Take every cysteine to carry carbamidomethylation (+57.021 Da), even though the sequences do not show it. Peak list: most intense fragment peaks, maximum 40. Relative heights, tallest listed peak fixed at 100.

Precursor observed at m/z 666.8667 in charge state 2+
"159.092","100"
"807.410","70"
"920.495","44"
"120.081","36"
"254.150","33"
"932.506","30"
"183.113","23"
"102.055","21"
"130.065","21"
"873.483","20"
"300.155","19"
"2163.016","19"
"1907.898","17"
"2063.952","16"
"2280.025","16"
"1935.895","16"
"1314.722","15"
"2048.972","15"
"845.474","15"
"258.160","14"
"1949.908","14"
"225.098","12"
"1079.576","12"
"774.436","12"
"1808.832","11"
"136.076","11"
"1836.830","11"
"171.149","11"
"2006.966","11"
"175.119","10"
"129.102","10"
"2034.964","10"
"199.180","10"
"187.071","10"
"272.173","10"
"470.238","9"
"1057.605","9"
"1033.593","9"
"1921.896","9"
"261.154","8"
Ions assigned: 102.055 a1+ | 136.076 imm(Y) | 175.119 y1+ | 187.071 b2+ | 300.155 b3+ | 807.410 y7+ | 920.495 y8+
Hits:
- EGLLLGQLYGNR: 90%
Formula: C59H97N17O18; Error: -0.7 ppm; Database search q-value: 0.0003; Precursor neutral mass: 1331.719 Da; Order not shown by the fragments: E1-G2, G6-N11

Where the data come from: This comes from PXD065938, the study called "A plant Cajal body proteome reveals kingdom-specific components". The sample was taken from Nicotiana benthamiana. Experimental condition: material: leaf nuclear fractions and isolated Cajal bodies; extract: fluorescence-activated sorted nuclei and particles, crosslink reversed; method: label-free, Orbitrap Exploris 480, top20 HCD; pooled peak list. Digestion protease: trypsin. Fragments with a clear isotope pattern were recalculated as singly charged ions.